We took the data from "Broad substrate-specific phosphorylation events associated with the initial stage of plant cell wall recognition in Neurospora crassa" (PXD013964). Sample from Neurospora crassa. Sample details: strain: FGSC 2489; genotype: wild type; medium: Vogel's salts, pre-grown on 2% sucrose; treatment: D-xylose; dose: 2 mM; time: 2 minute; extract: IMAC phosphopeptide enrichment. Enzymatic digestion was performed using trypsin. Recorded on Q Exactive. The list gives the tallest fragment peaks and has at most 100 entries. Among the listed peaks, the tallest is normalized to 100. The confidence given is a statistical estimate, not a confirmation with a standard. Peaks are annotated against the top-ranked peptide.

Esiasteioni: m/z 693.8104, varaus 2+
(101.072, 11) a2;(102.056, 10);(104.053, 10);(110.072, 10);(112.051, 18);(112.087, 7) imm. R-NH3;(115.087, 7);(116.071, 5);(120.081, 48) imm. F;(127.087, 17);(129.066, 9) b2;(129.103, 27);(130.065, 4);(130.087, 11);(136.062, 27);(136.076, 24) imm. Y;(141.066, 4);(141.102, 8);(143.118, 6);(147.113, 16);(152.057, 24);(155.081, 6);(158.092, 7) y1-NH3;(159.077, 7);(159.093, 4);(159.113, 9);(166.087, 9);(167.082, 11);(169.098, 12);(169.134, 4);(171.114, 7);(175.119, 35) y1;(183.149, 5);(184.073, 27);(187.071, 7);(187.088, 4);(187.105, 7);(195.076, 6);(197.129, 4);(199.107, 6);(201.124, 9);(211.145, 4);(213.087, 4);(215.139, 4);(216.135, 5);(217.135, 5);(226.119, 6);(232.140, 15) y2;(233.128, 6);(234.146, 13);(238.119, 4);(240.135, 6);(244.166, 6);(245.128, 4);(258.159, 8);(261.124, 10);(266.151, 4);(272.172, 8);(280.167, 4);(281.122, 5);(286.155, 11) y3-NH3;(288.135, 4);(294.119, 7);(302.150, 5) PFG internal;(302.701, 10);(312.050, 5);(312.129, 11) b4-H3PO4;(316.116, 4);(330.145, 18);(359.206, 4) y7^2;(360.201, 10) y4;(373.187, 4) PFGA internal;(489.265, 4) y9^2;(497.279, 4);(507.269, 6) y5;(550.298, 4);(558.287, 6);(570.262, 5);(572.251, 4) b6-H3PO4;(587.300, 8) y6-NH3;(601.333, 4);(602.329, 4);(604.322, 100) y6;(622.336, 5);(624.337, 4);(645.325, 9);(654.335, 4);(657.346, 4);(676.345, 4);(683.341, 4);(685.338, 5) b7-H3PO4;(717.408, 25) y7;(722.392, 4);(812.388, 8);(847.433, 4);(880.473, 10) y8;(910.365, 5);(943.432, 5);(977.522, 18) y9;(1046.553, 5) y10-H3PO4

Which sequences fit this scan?
GANS[Phospho]PYLPFGAGR
Match probability: 0.99

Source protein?
Cytochrome P450 51 (NCU02624, Q7SDI6), residues 456 to 468.

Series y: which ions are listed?
y1, y2, y4, y5, y6, y7, y8 and y9.